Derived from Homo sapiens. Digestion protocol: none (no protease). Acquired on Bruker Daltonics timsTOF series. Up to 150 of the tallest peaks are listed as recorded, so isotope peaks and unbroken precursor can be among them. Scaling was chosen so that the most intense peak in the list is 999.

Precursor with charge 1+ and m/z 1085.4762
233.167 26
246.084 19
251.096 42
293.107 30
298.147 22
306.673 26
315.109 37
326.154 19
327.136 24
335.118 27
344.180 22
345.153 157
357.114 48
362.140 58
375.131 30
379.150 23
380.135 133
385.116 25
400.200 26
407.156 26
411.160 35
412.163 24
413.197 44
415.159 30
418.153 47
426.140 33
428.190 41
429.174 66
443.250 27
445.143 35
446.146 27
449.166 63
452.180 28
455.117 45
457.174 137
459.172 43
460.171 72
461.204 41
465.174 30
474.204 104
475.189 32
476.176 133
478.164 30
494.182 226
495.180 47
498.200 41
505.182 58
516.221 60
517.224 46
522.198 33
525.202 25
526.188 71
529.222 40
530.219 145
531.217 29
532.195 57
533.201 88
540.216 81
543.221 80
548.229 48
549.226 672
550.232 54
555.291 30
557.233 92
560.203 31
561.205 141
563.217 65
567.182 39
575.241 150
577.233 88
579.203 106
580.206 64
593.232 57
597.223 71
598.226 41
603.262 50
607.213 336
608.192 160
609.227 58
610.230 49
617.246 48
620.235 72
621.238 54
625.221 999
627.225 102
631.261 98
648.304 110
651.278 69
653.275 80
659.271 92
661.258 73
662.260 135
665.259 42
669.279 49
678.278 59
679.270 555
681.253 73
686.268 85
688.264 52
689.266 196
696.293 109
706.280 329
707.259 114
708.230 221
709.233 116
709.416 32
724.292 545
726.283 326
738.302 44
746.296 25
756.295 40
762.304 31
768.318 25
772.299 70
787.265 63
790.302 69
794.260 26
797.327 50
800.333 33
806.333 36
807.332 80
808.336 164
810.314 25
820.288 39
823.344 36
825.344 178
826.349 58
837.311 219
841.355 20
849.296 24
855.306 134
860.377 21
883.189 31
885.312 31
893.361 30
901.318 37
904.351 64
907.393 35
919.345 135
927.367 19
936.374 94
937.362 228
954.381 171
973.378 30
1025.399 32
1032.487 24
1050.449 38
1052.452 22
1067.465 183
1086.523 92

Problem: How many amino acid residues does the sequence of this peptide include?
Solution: Length: 9 residues.

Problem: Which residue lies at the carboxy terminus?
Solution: L/I, that is, leucine or isoleucine.

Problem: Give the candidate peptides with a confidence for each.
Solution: SYENMVTEI - 99%

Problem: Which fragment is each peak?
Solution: 251.096 [b2], 344.180 [y3-H2O], 345.153 [int(NMV)], 357.114 [int(ENM-H2O)], 375.131 [int(ENM)], 380.135 [b3], 407.156 [int(YEN)], 443.250 [y4-H2O], 461.204 [int(MVTE)], 476.176 [b4-H2O], 494.182 [b4], 495.180 [b4 13C], 597.223 [a5], 598.226 [a5 13C], 607.213 [b5-H2O], 608.192 [b5-NH3], 625.221 [b5], 696.293 [a6], 706.280 [b6-H2O], 707.259 [b6-NH3], 724.292 [b6], 807.332 [b7-H2O], 808.336 [b7-NH3], 825.344 [b7], 826.349 [b7 13C], 936.374 [b8-H2O], 937.362 [b8-NH3], 954.381 [b8], 1067.465 [parent-H2O]

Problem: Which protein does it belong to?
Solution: UV excision repair protein RAD23 homolog B (RAD23B, P54727), residues 189 to 197.

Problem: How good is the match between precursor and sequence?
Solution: Error -5.3 ppm vs. calculated m/z 1085.4820.